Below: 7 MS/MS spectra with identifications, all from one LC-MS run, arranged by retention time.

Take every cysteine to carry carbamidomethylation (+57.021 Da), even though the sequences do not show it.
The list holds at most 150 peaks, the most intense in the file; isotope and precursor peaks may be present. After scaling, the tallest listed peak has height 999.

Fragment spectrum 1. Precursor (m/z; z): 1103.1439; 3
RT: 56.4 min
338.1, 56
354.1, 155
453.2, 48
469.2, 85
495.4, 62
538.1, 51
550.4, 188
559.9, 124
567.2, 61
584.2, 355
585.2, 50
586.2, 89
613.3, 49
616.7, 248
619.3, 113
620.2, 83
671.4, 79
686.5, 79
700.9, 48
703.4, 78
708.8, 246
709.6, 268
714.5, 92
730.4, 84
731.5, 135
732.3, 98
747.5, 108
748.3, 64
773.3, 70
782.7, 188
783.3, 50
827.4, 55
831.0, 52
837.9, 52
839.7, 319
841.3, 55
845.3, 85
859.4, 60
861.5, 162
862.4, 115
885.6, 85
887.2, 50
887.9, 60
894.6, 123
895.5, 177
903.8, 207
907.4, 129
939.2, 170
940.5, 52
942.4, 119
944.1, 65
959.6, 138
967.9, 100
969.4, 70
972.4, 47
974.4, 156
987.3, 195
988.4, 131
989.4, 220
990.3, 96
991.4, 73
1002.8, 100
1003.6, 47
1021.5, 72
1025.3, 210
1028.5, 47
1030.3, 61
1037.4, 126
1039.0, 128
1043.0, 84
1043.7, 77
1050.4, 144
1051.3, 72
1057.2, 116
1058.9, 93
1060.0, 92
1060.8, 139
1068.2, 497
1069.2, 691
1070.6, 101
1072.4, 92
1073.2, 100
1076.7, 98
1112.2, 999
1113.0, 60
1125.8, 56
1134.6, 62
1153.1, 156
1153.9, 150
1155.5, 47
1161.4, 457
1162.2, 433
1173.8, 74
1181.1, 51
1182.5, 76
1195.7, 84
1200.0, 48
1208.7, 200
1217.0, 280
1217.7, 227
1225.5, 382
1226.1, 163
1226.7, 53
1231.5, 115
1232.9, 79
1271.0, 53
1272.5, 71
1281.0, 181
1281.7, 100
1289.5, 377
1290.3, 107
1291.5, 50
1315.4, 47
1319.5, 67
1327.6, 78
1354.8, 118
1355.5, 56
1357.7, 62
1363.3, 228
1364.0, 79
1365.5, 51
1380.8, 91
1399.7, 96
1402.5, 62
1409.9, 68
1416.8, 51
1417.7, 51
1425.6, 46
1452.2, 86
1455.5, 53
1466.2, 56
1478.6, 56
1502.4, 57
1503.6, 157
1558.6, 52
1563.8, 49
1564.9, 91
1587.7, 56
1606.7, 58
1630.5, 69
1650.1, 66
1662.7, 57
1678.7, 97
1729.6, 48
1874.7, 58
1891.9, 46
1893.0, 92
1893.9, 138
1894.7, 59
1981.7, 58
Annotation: 619.3: y5; 747.5: y6 +Q; 861.5: y7 +N; 989.4: y8 +Q; 1231.5: y10 +NQ; 708.8: y12²⁺ +GQ; 1563.8: y13 +F; 839.7: y14²⁺ +N; 903.8: y15²⁺ +Q; 967.9: y16²⁺ +Q; 1068.2: y18²⁺ +SN; 1161.4: y20²⁺ +VS; 1225.5: y21²⁺ +Q; 1289.5: y22²⁺ +Q; 354.1: b3 +[-17.0265]-QNQ; 469.2: b4 +D; 584.2: b5 +D; 859.4: b7 +FQ; 987.3: b8 +Q; 1891.9: b16; 1039.0: b18²⁺ +GQ; 1281.0: b22²⁺; 972.4: y8-NH3; 1399.7: y12-NH3; 567.2: b5-NH3; 841.3: b7-H2O; 969.4: b8-H2O; 1155.5: b10-H2O; 585.2: b5+i; 862.4: y7+i; 988.4: b8+i; 990.3: y8+i
Rank 1: [-17.0265]-QNQDDFQQVSSNQQNFGQNQQNQSGYHR [99%]
Explained intensity: 29%
From protein: Small ribosomal subunit protein bS6 (rpsF, Q600Z6)
Organism: Mesomycoplasma hyopneumoniae
Precursor neutral mass: 3306.410 Da

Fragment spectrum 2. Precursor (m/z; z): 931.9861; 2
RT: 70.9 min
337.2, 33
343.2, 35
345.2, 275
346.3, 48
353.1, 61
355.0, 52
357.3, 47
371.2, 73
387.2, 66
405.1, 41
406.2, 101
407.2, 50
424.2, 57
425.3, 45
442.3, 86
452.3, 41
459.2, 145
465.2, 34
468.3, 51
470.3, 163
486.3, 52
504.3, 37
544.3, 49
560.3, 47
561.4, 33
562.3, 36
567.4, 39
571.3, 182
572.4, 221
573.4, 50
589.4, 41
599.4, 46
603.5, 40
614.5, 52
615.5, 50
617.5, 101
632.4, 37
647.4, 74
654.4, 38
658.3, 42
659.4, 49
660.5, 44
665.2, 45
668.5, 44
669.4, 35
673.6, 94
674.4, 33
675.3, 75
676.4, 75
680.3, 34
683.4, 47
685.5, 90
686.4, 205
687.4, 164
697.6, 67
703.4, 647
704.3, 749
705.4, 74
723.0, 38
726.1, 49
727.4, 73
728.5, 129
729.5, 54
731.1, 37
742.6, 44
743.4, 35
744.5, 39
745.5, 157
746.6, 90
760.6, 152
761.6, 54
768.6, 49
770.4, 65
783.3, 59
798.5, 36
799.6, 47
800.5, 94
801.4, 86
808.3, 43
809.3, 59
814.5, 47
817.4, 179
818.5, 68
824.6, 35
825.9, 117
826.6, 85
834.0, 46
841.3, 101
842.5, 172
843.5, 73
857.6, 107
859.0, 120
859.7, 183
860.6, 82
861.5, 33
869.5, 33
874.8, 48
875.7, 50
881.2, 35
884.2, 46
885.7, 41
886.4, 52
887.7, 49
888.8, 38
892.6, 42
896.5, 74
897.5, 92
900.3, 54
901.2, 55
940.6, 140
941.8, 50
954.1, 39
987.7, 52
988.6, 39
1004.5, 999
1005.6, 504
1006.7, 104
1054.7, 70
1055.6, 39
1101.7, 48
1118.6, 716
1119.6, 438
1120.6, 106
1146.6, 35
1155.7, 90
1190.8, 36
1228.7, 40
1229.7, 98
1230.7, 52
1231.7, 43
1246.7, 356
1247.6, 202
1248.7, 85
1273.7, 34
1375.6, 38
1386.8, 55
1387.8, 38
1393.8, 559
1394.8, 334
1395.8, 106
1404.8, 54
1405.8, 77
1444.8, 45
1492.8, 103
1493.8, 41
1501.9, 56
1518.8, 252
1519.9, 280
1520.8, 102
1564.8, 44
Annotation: 345.2: y3 +PTK; 459.2: y4 +N; 572.4: y5 +L; 673.6: y6 +T; 760.6: y7 +S; 1004.5: y9 +PM[+15.9949]; 1118.6: y10 +N; 1246.7: y11 +Q; 1393.8: y12 +F; 1492.8: y13 +V; 825.9: y15²⁺ +SA; 371.2: b4; 470.3: b5 +V; 617.5: b6 +F; 745.5: b7 +Q; 859.7: b8 +N; 1404.8: b13; 1518.8: b14 +N; 1228.7: y11-H2O; 1229.7: y11-NH3; 452.3: b5-H2O; 599.4: b6-H2O; 727.4: b7-H2O; 728.5: b7-NH3; 842.5: b8-NH3; 1273.7: b12-H2O; 1386.8: b13-H2O; 1501.9: b14-NH3; 589.4: a6; 442.3: y4-NH3 or a5; 573.4: y5+i; 674.4: y6+i; 729.5: b7-NH3+i; 746.6: b7+i; 761.6: y7+i; 843.5: b8-NH3+i; 860.6: b8+i; 1005.6: y9+i; 1119.6: y10+i; 1230.7: y11-NH3+i; 1247.6: y11+i; 1394.8: y12+i; 1493.8: y13+i; 1519.9: b14+i
Rank 1: VISAVFQNPM[+15.9949]STLNPTK [99%]
Explained intensity: 51%
From protein: Oligopeptide transport system permease protein (oppD, Q601N5)
Organism: Mesomycoplasma hyopneumoniae
Precursor neutral mass: 1861.958 Da

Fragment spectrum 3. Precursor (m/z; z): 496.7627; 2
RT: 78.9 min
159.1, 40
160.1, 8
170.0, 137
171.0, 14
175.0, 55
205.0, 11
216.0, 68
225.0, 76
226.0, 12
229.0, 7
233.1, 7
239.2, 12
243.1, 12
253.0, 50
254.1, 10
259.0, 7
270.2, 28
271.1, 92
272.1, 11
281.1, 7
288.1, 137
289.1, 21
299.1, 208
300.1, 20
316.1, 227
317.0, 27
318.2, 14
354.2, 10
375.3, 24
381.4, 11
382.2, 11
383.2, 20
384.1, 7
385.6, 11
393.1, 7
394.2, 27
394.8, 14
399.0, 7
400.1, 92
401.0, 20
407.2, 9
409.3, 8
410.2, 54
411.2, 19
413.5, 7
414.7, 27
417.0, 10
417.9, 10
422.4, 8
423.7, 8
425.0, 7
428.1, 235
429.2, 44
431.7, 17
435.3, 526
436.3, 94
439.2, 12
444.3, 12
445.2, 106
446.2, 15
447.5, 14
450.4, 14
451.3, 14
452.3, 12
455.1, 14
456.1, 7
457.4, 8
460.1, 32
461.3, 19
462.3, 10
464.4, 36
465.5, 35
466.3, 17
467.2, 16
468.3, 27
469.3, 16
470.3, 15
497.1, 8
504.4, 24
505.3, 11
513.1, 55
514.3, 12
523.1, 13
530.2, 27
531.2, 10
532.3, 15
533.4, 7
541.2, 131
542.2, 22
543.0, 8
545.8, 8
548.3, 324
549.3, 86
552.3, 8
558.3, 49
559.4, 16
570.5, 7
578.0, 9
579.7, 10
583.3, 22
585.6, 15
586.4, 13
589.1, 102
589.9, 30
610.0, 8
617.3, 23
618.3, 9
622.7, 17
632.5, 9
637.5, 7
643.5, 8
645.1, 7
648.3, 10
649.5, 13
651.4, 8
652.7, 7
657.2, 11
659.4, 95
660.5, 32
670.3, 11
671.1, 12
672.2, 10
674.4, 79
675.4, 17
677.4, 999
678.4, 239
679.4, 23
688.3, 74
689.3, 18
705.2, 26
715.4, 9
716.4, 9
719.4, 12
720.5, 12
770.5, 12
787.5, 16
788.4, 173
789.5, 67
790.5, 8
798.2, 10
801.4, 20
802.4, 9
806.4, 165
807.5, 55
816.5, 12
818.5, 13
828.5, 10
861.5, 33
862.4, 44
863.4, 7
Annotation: 175.0: y1 +R; 435.3: y3 +FI; 548.3: y4 +I; 677.4: y5 +E; 806.4: y6 +E; 316.1: b2 +WE; 445.2: b3 +E; 558.3: b4 +I; 270.2: y2-H2O; 271.1: y2-NH3; 659.4: y5-H2O; 788.4: y6-H2O; 299.1: b2-NH3; 428.1: b3-NH3; 288.1: y2 or a2; 429.2: b3-NH3+i; 436.3: y3+i; 446.2: b3+i; 549.3: y4+i; 559.4: b4+i; 660.5: y5-H2O+i; 678.4: y5+i; 789.5: y6-H2O+i; 807.5: y6+i
Rank 1: WEEIFIR [99%]
Explained intensity: 61%
From protein: Glutamyl-tRNA amidotransferase subunit A (gatA, Q602C1)
Organism: Mesomycoplasma hyopneumoniae
Precursor neutral mass: 991.511 Da

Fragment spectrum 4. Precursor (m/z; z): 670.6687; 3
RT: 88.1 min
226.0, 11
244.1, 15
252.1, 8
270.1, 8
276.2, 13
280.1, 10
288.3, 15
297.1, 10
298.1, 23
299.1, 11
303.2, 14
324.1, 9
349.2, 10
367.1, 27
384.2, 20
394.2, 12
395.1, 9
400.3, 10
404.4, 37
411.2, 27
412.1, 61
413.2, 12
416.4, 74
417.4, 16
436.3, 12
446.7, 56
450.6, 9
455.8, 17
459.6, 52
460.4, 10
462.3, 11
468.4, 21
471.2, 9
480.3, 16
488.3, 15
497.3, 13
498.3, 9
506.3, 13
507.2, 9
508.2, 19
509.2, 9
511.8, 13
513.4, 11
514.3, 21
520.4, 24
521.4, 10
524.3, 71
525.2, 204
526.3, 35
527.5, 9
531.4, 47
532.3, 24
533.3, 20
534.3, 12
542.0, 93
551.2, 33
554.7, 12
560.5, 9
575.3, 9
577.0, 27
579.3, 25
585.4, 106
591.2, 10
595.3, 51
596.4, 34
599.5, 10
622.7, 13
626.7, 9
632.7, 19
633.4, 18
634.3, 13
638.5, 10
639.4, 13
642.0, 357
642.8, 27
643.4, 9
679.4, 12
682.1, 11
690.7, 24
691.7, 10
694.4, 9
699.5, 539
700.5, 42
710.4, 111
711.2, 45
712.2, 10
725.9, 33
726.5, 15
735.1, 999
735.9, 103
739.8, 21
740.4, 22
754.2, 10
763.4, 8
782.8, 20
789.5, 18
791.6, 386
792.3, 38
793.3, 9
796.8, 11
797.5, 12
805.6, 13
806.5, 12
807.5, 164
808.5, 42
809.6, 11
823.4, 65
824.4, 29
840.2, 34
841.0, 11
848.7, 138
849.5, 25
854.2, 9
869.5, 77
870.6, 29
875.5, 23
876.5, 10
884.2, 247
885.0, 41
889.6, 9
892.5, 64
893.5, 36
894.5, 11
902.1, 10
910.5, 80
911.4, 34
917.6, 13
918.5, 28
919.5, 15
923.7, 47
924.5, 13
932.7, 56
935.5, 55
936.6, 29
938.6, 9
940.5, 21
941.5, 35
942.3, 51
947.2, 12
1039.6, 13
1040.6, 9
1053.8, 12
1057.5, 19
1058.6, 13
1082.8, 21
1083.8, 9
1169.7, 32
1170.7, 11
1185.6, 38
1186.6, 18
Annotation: 416.4: y3 +LRK; 531.4: y4 +D; 807.5: y6 +FE; 935.5: y7 +Q; 542.0: y8²⁺ +F; 1169.7: y9 +S; 642.0: y10²⁺ +L; 699.5: y11²⁺ +D; 735.1: y12²⁺ +A; 791.6: y13²⁺ +L; 848.7: y14²⁺ +N; 884.2: y15²⁺ +A; 941.5: y16²⁺ +D; 740.4: b13²⁺; 411.2: b4-H2O; 524.3: b5-H2O; 525.2: b5-NH3; 595.3: b6-H2O; 710.4: b7-H2O; 910.5: b9-H2O; 585.4: y9²⁺ or a6; 417.4: y3+i; 526.3: b5-NH3+i; 808.5: y6+i; 911.4: b9-H2O+i; 936.6: y7+i; 1170.7: y9+i
Rank 1: QDANLADLSFQFEDLRK [99%]
Explained intensity: 62%
From protein: P60-like lipoprotein (mhp364, Q600U0)
Organism: Mesomycoplasma hyopneumoniae
Precursor neutral mass: 2008.984 Da

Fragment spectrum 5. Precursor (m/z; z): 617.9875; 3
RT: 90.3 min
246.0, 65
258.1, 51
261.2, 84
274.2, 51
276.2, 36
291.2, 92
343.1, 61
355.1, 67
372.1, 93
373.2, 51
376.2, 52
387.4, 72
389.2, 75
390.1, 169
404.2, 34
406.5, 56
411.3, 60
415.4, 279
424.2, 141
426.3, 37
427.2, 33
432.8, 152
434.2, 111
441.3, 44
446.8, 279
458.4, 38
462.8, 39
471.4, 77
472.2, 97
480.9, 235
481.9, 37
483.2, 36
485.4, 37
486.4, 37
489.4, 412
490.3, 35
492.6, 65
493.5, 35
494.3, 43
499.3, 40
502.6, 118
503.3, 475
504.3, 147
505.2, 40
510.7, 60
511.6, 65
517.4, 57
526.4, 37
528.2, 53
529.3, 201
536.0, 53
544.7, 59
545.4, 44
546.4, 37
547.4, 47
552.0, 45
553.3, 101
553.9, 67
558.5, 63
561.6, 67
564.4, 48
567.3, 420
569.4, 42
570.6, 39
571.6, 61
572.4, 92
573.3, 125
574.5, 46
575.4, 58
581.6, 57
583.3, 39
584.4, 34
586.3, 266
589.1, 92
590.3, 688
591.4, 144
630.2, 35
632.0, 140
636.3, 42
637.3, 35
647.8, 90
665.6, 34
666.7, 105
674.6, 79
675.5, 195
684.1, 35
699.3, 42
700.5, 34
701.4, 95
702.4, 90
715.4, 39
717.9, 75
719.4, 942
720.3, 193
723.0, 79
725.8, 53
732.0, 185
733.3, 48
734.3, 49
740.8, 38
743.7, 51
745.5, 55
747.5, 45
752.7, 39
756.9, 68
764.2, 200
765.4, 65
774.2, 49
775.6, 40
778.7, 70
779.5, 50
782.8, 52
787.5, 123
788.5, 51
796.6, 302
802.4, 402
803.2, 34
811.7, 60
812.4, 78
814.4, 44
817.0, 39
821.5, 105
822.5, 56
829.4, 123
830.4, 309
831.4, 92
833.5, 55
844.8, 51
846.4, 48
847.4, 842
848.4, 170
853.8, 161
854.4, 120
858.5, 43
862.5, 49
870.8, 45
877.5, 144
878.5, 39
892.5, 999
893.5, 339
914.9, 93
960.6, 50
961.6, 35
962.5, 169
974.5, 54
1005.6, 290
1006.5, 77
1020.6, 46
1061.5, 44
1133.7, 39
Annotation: 261.2: y2 +NK; 390.1: y3 +E; 503.3: y4 +L; 590.3: y5 +S; 719.4: y6 +E; 847.4: y7 +Q; 424.2: y7²⁺; 480.9: y8²⁺ +I; 821.5: b7; 892.5: b8 +A; 446.8: b8²⁺; 1005.6: b9 +I; 567.3: b10²⁺ +Q; 632.0: b11²⁺ +E; 675.5: b12²⁺ +S; 732.0: b13²⁺ +L; 796.6: b14²⁺ +E; 830.4: y7-NH3; 787.5: b14-H2O²⁺; 591.4: y5+i; 720.3: y6+i; 822.5: b7+i; 831.4: y7-NH3+i; 848.4: y7+i; 893.5: b8+i; 1006.5: b9+i
Rank 1: KPDYLFGAIQESLENK [99%]
Explained intensity: 47%
From protein: Probable endonuclease 4 (nfo, Q601Y6)
Organism: Mesomycoplasma hyopneumoniae
Precursor neutral mass: 1850.941 Da

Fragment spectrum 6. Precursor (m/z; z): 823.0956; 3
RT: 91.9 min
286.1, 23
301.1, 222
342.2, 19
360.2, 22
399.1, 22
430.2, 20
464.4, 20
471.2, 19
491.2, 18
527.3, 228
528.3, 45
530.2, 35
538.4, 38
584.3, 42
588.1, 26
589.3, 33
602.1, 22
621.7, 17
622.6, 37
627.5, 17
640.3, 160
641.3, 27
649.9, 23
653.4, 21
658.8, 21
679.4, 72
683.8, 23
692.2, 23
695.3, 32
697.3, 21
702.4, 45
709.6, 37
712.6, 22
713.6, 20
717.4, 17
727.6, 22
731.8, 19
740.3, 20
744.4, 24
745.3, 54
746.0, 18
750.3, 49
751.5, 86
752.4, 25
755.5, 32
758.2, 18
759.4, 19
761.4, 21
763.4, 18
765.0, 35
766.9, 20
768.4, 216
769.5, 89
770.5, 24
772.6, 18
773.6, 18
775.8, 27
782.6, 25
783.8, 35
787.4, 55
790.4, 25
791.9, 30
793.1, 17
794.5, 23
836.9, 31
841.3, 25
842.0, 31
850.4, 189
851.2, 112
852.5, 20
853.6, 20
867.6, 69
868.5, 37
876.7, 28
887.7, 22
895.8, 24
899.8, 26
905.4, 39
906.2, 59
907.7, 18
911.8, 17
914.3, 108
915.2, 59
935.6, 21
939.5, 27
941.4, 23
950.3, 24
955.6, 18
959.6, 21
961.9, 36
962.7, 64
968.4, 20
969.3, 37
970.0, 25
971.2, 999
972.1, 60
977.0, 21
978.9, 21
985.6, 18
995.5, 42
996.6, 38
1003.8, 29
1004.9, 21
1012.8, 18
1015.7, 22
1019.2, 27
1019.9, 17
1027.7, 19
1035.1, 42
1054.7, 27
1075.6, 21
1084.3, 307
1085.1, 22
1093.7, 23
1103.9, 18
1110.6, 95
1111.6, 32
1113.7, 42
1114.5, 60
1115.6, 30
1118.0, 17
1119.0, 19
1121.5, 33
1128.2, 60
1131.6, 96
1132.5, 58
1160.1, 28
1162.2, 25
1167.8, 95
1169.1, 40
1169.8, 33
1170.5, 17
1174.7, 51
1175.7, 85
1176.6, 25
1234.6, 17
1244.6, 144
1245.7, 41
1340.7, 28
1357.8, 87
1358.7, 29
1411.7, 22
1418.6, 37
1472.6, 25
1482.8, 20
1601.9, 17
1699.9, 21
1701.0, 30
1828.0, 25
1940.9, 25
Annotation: 301.1: y3 +PGK; 527.3: y5 +PE; 640.3: y6 +L; 768.4: y7 +Q; 867.6: y8 +V; 995.5: y9 +Q; 1110.6: y10 +D; 1054.7: y19²⁺; 1128.2: y20²⁺ +F; 360.2: b3 +IVF; 530.2: b5 +VA; 1131.6: b10; 1244.6: b11 +I; 1357.8: b12 +I; 1472.6: b13 +D; 1699.9: b15 +QV; 1828.0: b16 +Q; 914.3: b16²⁺; 1940.9: b17 +L; 971.2: b17²⁺; 1084.3: b19²⁺ +PE; 751.5: y7-NH3; 850.4: b15²⁺ or y8-NH3; 528.3: y5+i; 641.3: y6+i; 752.4: y7-NH3+i; 769.5: y7+i; 868.5: y8+i; 1111.6: y10+i; 1245.7: b11+i; 1358.7: b12+i
Rank 1: IVFVANQDDEIIDQVQLPEPGK [99%]
Explained intensity: 51%
From protein: P95 outer membrane protein (P95, Q601C2)
Organism: Mesomycoplasma hyopneumoniae
Precursor neutral mass: 2466.265 Da

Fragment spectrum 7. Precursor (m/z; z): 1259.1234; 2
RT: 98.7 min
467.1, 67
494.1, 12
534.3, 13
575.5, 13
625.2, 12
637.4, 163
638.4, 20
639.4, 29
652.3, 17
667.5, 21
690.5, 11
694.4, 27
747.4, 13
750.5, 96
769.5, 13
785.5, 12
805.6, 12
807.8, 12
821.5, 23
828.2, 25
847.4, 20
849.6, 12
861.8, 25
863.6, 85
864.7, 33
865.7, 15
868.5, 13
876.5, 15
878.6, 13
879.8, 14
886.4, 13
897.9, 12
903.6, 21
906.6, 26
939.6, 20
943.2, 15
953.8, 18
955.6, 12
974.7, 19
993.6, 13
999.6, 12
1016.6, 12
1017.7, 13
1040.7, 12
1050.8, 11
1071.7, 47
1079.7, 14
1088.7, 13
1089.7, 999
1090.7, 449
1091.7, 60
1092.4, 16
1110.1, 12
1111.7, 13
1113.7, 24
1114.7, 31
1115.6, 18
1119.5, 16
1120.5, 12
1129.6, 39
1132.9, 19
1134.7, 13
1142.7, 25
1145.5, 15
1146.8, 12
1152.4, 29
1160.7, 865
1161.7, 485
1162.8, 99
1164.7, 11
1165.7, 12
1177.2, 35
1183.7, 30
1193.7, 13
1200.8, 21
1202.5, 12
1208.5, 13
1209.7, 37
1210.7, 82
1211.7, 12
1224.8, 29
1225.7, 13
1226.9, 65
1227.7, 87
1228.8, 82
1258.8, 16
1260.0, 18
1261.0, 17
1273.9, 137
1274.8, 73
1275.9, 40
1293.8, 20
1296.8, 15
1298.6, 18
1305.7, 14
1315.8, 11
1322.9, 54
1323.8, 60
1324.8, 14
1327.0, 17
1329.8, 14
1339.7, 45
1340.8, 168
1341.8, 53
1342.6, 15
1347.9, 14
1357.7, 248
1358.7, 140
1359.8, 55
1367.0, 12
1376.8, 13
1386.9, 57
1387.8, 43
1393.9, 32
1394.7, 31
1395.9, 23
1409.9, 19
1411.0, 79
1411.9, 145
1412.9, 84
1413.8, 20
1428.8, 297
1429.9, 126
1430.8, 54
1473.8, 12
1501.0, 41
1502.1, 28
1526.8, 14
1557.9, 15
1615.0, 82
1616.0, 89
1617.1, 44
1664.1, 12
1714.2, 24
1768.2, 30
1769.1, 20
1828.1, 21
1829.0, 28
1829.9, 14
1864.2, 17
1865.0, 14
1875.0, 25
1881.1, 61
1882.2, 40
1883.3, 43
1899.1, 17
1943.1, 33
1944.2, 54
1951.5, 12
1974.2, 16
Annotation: 467.1: y3 +CCK; 637.4: y5 +GL; 750.5: y6 +I; 863.6: y7 +I; 1089.7: y9 +PE; 1160.7: y10 +A; 1273.9: y11 +I; 1386.9: y12 +I; 1501.0: y13 +N; 1615.0: y14 +N; 1828.1: y16 +NV; 1943.1: y17 +D; 903.6: b9; 1357.7: b13; 1428.8: b14 +A; 1881.1: b18; 1071.7: y9-H2O; 1142.7: y10-H2O; 1113.7: b11-H2O; 1114.7: b11-NH3; 1227.7: b12-NH3; 1339.7: b13-H2O; 1340.8: b13-NH3; 1411.9: b14-NH3; 638.4: y5+i; 864.7: y7+i; 1090.7: y9+i; 1115.6: b11-NH3+i; 1161.7: y10+i; 1228.8: b12-NH3+i; 1274.8: y11+i; 1341.8: b13-NH3+i; 1358.7: b13+i; 1387.8: y12+i; 1412.9: b14-NH3+i; 1429.9: b14+i; 1502.1: y13+i; 1616.0: y14+i; 1829.0: y16+i; 1882.2: b18+i
Rank 1: GVM[+15.9949]TAVDNVNNIIAPEIIGLCCK [99%]
Explained intensity: 70%
From protein: Enolase (eno, Q601S2)
Organism: Mesomycoplasma hyopneumoniae
Precursor neutral mass: 2516.232 Da

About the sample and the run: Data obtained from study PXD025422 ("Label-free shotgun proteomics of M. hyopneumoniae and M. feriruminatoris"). The study covers Mesomycoplasma hyopneumoniae 232 and Mycoplasma feriruminatoris. Whole-proteome label-free shotgun comparison of a slow-growing mycoplasma (M. hyopneumoniae) and a fast-growing one (M. feriruminatoris) to study proteome features linked to growth rate. Cells of each species were grown in their own medium, lysed with urea or SDS buffer, with two biological replicates per condition and species. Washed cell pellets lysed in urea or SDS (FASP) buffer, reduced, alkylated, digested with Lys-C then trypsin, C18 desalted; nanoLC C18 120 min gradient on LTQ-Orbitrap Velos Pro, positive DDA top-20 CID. The sample: strain: 232; material: cells; medium: Hayflick medium without glucose with 0.5% sodium pyruvate; time: 48 h growth. Proteins were digested with trypsin. Which instrument and fragmentation? LTQ Orbitrap Velos and CID. Fragment m/z values are accurate only to about 0.5.